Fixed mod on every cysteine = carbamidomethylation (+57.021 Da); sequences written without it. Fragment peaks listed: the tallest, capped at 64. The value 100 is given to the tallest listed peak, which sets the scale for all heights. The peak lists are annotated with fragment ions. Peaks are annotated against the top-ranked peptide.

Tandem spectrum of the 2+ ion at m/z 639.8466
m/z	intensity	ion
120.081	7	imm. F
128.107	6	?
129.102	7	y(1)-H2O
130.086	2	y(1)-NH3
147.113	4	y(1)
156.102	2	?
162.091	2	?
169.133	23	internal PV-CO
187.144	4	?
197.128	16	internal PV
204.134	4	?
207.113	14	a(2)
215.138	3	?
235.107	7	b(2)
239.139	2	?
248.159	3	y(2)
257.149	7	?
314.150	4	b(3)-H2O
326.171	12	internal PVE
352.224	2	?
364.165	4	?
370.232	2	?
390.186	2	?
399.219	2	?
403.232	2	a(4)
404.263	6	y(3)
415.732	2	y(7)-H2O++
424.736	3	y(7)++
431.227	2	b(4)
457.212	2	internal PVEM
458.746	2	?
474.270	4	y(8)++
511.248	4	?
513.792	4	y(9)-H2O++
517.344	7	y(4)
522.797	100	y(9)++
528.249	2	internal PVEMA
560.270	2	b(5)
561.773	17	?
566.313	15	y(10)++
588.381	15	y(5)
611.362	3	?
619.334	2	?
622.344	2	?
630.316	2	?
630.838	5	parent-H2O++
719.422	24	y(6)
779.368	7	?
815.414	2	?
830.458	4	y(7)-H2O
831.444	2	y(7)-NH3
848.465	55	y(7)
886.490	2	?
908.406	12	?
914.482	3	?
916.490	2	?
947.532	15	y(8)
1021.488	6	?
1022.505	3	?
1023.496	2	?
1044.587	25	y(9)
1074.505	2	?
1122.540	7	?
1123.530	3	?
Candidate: FSPVEMAIRTK 99%
Theoretical neutral mass: 1277.6802 Da | Precursor error: -1.2 ppm | Bond coverage: 10 of 10 | Precursor neutral mass: 1277.679 Da | Order not fixed by the main ion series: none

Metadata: The sample: run type: standard. Peptides were fragmented with HCD. No biological sample was used; the peptides were synthesised.